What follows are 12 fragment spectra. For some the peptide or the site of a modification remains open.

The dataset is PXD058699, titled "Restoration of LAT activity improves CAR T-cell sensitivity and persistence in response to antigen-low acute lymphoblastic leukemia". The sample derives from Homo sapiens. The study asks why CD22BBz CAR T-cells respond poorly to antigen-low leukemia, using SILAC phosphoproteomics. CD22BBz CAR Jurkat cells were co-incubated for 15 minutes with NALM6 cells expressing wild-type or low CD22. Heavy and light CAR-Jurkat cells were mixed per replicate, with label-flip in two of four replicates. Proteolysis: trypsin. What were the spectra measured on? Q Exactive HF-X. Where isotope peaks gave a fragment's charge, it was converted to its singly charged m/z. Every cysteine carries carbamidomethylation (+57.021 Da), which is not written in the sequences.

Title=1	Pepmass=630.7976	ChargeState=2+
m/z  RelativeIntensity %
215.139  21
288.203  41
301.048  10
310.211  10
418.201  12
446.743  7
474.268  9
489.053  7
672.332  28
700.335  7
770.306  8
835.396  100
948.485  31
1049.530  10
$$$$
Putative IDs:
- LTIYS[Phospho]EADLR | 99%
Formula: C52H86N13O21P
Precursor mass error: +0.6 ppm
Matched intensity: 89%
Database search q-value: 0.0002
Species: Homo sapiens
Precursor neutral mass: 1259.581 Da
Assigned peaks: 288.20 [y2]; 474.27 [y4]; 770.31 [y6]; 215.14 [b2]; 672.33 [y6-H3PO4]; 835.40 [y7-H3PO4]; 418.20 [y7-H3PO4++]; 948.49 [y8-H3PO4]; 1049.53 [y9-H3PO4]; 310.21 [b3-H2O]

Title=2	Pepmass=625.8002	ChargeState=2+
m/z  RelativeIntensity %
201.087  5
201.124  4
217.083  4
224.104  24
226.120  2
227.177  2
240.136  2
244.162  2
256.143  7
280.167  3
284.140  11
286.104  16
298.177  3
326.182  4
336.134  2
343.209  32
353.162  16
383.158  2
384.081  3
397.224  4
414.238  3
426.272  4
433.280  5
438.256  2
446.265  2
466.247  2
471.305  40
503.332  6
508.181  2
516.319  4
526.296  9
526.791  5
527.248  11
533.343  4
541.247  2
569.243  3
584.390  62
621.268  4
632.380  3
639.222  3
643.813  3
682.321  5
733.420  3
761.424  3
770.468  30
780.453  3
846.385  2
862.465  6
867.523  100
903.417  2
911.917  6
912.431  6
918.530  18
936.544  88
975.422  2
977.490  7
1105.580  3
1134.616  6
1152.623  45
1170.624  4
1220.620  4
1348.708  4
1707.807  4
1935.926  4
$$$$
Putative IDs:
- TDS[Phospho]PWIKPAR | 99%
Formula: C53H84N15O18P
Precursor mass error: +0.2 ppm
Matched intensity: 60%
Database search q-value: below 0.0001
Species: Homo sapiens
Precursor neutral mass: 1249.586 Da
Assigned peaks: 343.21 [y3]; 471.31 [y4]; 584.39 [y5]; 770.47 [y6]; 867.52 [y7]; 217.08 [b2]; 384.08 [b3]; 326.18 [y3-NH3]; 936.54 [y8-H3PO4]; 286.10 [b3-H3PO4]; 383.16 [b4-H3PO4]; 569.24 [b5-H3PO4]; 682.32 [b6-H3PO4]; 256.14 [int(PW-CO)]; 284.14 [int(PW)]; 397.22 [int(PWI)]

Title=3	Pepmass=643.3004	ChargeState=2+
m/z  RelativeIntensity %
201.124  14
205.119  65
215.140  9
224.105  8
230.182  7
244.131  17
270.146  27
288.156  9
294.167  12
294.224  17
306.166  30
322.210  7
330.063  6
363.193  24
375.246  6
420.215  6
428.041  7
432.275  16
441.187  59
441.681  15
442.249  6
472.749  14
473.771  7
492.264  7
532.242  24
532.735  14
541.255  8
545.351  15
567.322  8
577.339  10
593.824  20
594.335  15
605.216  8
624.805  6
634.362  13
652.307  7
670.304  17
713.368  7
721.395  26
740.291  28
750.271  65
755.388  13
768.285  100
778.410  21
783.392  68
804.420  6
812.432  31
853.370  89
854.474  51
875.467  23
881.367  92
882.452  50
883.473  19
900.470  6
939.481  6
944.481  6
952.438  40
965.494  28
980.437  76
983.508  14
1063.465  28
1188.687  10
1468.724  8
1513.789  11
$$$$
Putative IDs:
- RHS[Phospho]GSYLVTSV | 95%
Formula: C52H85N16O20P
Precursor mass error: -0.1 ppm
Matched intensity: 63%
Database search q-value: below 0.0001
Species: Homo sapiens
Precursor neutral mass: 1284.586 Da
Assigned peaks: 205.12 [y2]; 306.17 [y3]; 294.17 [b2]; 605.22 [b5]; 768.29 [b6]; 881.37 [b7]; 441.19 [b7++]; 980.44 [b8]; 288.16 [y3-H2O]; 363.19 [b3-H3PO4]; 420.22 [b4-H3PO4]; 670.30 [b6-H3PO4]; 750.27 [b6-H2O]; 783.39 [b7-H3PO4]; 882.45 [b8-H3PO4]; 983.51 [b9-H3PO4]; 1063.47 [b9-H2O]; 532.24 [b9-H2O++]; 532.74 [b9-NH3++]; 740.29 [a6]; 853.37 [a7]; 952.44 [a8]; 201.12 [int(VT)]

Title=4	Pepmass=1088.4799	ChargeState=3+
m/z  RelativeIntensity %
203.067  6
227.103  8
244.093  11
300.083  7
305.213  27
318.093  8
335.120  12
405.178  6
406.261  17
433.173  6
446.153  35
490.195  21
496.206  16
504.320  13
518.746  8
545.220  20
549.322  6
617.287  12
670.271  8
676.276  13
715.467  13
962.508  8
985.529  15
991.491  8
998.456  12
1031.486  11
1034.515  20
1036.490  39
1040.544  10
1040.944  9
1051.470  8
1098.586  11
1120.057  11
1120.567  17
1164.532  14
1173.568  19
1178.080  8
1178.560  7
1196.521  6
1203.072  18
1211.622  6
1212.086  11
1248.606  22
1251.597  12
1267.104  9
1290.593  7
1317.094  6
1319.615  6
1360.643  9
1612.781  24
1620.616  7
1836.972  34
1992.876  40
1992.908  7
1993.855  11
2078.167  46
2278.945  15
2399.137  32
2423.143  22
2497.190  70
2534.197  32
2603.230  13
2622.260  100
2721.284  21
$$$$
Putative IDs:
- S[Phospho]SPEEGTPPPLVPECDVEVQPQGHPEESR | 30%
- SS[Phospho]PEEGTPPPLVPECDVEVQPQGHPEESR | 20%
- SSPEEGT[Phospho]PPPLVPECDVEVQPQGHPEESR | 10%
- other | 40%
The site of the modification is ambiguous.
Precursor neutral mass: 3262.418 Da
Assigned peaks, taking the likeliest candidate: 617.29 [y5]; 1036.49 [y9]; 518.75 [y9++]; 1164.53 [y10]; 1992.88 [y17]; 2399.14 [y21]; 1248.61 [y22++]; 1290.59 [y23-NH3++]; 670.27 [b7-H3PO4]; 1173.57 [b12-H3PO4]

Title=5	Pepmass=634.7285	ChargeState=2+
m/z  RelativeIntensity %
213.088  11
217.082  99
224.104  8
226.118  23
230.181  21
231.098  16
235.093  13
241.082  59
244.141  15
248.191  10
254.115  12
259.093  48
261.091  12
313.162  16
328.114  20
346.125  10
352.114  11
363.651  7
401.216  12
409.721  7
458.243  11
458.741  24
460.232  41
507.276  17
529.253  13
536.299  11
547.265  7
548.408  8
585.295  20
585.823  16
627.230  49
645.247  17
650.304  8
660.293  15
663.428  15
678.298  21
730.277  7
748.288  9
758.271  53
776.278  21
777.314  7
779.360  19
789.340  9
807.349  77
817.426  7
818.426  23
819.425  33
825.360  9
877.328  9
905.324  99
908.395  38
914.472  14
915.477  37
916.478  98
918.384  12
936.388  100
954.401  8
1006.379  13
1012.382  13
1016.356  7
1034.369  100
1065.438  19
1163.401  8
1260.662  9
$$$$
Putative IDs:
- RSS[Phospho]FSMEEES | 85%
- RS[Phospho]SFSMEEES | 15%
The site of the modification is ambiguous.
Formula: C47H74N13O24PS
Precursor mass error: -0.3 ppm
Matched intensity: 58%
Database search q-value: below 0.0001
Species: Homo sapiens
Precursor neutral mass: 1267.442 Da
Assigned peaks, taking the likeliest candidate: 235.09 [y2]; 244.14 [b2]; 645.25 [b5]; 776.28 [b6]; 905.32 [b7]; 1034.37 [b8]; 1163.40 [b9]; 217.08 [y2-H2O]; 346.13 [y3-H2O]; 313.16 [b3-H3PO4]; 460.23 [b4-H3PO4]; 547.27 [b5-H3PO4]; 627.23 [b5-H2O]; 678.30 [b6-H3PO4]; 758.27 [b6-H2O]; 807.35 [b7-H3PO4]; 936.39 [b8-H3PO4]; 1016.36 [b8-H2O]; 1065.44 [b9-H3PO4]; 748.29 [a6]; 877.33 [a7]; 231.10 [int(EE-CO)]; 241.08 [int(EE-H2O)]; 259.09 [int(EE)]; 261.09 [int(ME)]

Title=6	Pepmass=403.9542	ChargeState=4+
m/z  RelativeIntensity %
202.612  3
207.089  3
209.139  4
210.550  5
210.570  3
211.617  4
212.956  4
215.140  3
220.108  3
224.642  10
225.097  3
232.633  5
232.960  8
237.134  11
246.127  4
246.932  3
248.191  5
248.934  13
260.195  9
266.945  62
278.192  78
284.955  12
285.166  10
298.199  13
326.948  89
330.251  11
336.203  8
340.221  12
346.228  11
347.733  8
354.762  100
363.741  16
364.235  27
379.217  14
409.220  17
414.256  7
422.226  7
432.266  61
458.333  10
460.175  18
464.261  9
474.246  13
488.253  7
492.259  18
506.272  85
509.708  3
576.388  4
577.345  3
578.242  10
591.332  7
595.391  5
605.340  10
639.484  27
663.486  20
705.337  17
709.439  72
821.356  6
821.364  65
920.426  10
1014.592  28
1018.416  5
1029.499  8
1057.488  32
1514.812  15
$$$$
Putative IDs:
- RQHS[Phospho]SQDVHVVLK | 90%
- RQHSS[Phospho]QDVHVVLK | 5%
The site of the modification is ambiguous.
Formula: C65H110N23O23P
Precursor mass error: -0.3 ppm
Matched intensity: 18%
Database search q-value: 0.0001
Species: Homo sapiens
Precursor neutral mass: 1611.788 Da
Assigned peaks, taking the likeliest candidate: 260.20 [y2]; 458.33 [y4]; 595.39 [y5]; 298.20 [y5++]; 347.73 [y6++]; 285.17 [b2]; 422.23 [b3]; 211.62 [b3++]; 460.18 [b7++]; 1018.42 [b8]; 509.71 [b8++]; 578.24 [b9++]; 202.61 [b3-H2O++]; 246.13 [b4-H3PO4++]; 821.36 [b7-H3PO4]; 920.43 [b8-H3PO4]; 1057.49 [b9-H3PO4]

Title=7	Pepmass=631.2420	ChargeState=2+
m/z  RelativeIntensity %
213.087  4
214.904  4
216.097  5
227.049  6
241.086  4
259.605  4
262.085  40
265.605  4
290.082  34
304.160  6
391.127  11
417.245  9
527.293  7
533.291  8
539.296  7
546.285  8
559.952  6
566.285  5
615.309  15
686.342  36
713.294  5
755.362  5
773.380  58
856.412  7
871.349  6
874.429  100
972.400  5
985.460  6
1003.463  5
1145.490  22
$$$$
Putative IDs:
- CETSAS[Phospho]ELER | 99%
Formula: C45H77N14O24PS
Precursor mass error: +0.1 ppm
Matched intensity: 77%
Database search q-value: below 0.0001
Species: Homo sapiens
Precursor neutral mass: 1260.469 Da
Assigned peaks: 304.16 [y2]; 417.25 [y3]; 546.29 [y4]; 713.29 [y5]; 871.35 [y7]; 972.40 [y8]; 290.08 [b2]; 391.13 [b3]; 615.31 [y5-H3PO4]; 686.34 [y6-H3PO4]; 773.38 [y7-H3PO4]; 874.43 [y8-H3PO4]; 1003.46 [y9-H3PO4]; 262.09 [a2]

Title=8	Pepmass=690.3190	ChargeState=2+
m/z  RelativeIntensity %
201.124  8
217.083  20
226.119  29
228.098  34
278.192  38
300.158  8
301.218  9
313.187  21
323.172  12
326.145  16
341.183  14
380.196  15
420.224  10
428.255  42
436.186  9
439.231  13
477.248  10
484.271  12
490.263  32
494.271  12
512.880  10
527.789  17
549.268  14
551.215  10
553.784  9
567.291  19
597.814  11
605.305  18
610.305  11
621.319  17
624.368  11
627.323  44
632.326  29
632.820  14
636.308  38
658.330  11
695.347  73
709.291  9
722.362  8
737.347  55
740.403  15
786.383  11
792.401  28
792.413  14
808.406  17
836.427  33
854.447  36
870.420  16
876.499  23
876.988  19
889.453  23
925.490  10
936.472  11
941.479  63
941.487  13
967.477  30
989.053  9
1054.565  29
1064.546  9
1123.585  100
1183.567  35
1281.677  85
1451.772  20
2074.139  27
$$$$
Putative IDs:
- SAS[Phospho]LSNLHSLDR | 95%
Formula: C53H91N18O23P
Precursor mass error: -0.6 ppm
Matched intensity: 29%
Species: Homo sapiens
Precursor neutral mass: 1378.623 Da
Assigned peaks: 490.26 [y4]; 627.32 [y5]; 740.40 [y6]; 854.45 [y7]; 941.48 [y8]; 1054.57 [y9]; 527.79 [y9++]; 1123.59 [y10-H3PO4]; 597.81 [y11-H3PO4++]; 228.10 [b3-H3PO4]; 341.18 [b4-H3PO4]; 792.40 [b8-H3PO4]

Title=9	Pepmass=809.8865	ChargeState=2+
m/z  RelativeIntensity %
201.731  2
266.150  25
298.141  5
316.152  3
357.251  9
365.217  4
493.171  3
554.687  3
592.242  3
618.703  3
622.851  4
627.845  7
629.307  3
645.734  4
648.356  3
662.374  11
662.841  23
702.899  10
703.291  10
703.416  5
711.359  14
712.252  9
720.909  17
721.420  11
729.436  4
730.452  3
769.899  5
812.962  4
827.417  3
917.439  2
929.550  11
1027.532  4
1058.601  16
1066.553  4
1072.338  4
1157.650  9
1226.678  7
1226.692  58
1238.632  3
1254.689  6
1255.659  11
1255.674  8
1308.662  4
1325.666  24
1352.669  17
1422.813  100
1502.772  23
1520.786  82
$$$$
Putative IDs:
- VPS[Phospho]VESLFRS[Phospho]PIK | 98%
Formula: C67H113N17O25P2
Precursor mass error: +1.0 ppm
Matched intensity: 25%
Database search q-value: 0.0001
Species: Homo sapiens
Precursor neutral mass: 1617.758 Da
Assigned peaks: 357.25 [y3]; 827.42 [y6]; 1027.53 [y8]; 1255.66 [y10]; 592.24 [b5]; 729.44 [y6-H3PO4]; 929.55 [y8-H3PO4]; 1058.60 [y9-H3PO4]; 1157.65 [y10-H3PO4]; 1238.63 [y10-NH3]; 662.84 [y11-H3PO4++]; 711.36 [y12-H3PO4++]; 266.15 [b3-H3PO4]; 365.22 [b4-H3PO4]; 298.14 [int(VES-H2O)]; 316.15 [int(VES)]; 493.17 [int(PS[Phospho]VE)]

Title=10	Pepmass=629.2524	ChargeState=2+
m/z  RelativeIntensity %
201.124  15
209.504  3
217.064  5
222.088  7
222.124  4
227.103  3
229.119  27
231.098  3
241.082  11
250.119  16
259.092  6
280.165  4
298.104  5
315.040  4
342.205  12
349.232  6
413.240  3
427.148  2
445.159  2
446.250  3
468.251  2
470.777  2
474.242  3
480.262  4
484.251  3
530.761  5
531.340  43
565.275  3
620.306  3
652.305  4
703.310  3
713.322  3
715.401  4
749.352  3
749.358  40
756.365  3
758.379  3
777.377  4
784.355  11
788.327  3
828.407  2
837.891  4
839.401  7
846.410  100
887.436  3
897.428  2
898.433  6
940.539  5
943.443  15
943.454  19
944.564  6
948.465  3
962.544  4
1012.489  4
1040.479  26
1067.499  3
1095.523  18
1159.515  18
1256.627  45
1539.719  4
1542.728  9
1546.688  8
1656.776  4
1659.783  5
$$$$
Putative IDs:
- M[Oxidation]S[Phospho]PPPSGFGER | 99%
Formula: C50H77N14O20PS
Precursor mass error: +0.4 ppm
Matched intensity: 30%
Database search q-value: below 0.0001
Species: Homo sapiens
Precursor neutral mass: 1256.490 Da
Assigned peaks: 565.28 [y5]; 652.31 [y6]; 749.36 [y7]; 846.41 [y8]; 943.45 [y9]; 315.04 [b2]; 828.41 [y8-H2O]; 1012.49 [y10-H3PO4]; 217.06 [b2-H3PO4]

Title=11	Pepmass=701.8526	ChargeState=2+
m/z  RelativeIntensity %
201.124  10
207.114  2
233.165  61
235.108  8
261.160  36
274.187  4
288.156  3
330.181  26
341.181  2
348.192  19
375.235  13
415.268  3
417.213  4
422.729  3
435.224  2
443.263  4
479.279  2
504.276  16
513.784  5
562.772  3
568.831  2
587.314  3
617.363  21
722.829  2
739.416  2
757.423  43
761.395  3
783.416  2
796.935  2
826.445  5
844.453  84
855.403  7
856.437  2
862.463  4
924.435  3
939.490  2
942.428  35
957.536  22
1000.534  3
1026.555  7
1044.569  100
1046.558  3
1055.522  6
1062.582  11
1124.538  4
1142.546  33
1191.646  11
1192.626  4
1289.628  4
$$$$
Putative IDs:
- IFSLSGT[Phospho]LETVR | 99%
Formula: C59H100N15O22P
Precursor mass error: +0.1 ppm
Matched intensity: 89%
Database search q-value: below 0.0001
Species: Homo sapiens
Precursor neutral mass: 1401.691 Da
Assigned peaks: 274.19 [y2]; 375.24 [y3]; 504.28 [y4]; 617.36 [y5]; 855.40 [y7]; 942.43 [y8]; 1055.52 [y9]; 1142.55 [y10]; 1289.63 [y11]; 261.16 [b2]; 348.19 [b3]; 757.42 [y7-H3PO4]; 844.45 [y8-H3PO4]; 422.73 [y8-H3PO4++]; 957.54 [y9-H3PO4]; 479.28 [y9-H3PO4++]; 1044.57 [y10-H3PO4]; 1124.54 [y10-H2O]; 562.77 [y10-H2O++]; 1191.65 [y11-H3PO4]; 330.18 [b3-H2O]; 443.26 [b4-H2O]; 587.31 [b6-H2O]; 233.17 [a2]; 201.12 [int(SL)]; 207.11 [int(FS-CO)]; 235.11 [int(FS)]; 288.16 [int(SLS)]; 435.22 [int(FSLS)]

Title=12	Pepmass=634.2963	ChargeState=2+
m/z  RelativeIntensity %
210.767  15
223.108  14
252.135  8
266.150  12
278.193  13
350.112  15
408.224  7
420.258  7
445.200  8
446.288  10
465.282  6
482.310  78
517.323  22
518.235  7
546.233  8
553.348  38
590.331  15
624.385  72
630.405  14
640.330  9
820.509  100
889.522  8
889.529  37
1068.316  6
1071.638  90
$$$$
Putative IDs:
- S[Phospho]LS[Phospho]PVAAPPLR | 99%
Formula: C50H88N14O20P2
Precursor mass error: +0.5 ppm
Matched intensity: 55%
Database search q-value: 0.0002
Species: Homo sapiens
Precursor neutral mass: 1266.578 Da
Assigned peaks: 482.31 [y4]; 553.35 [y5]; 624.39 [y6]; 820.51 [y8]; 465.28 [y4-NH3]; 889.52 [y9-H3PO4]; 350.11 [b3-H3PO4]; 546.23 [b5-H3PO4]; 266.15 [int(APP)]